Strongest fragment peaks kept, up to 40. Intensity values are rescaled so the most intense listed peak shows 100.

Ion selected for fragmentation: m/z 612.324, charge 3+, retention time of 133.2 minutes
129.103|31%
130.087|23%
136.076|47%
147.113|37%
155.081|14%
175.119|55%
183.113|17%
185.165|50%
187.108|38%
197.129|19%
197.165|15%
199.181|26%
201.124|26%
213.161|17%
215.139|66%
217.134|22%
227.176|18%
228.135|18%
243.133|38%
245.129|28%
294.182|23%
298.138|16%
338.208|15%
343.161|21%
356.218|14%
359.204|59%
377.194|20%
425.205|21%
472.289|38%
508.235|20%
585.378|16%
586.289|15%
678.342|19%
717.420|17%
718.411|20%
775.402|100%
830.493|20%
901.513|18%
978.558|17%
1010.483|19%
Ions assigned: 136.076 (imm(Y)); 175.119 (y1); 228.135 (b2); 245.129 (y2-17); 343.161 (b3); 359.204 (y3); 377.194 (b6-18^2+); 472.289 (y4); 585.378 (y5); 901.513 (y8)
Candidate peptides:
1. LNDLEK[Carboxymethyl]YTNTLLPSR	more likely than not
Measured neutral mass: 1833.950 Da

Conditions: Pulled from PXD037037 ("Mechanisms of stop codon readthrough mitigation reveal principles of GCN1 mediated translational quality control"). Organisms in this study: Caenorhabditis elegans and Homo sapiens. The digest was prepared with trypsin. MS2 spectra: HCD, acquired on Q Exactive HF.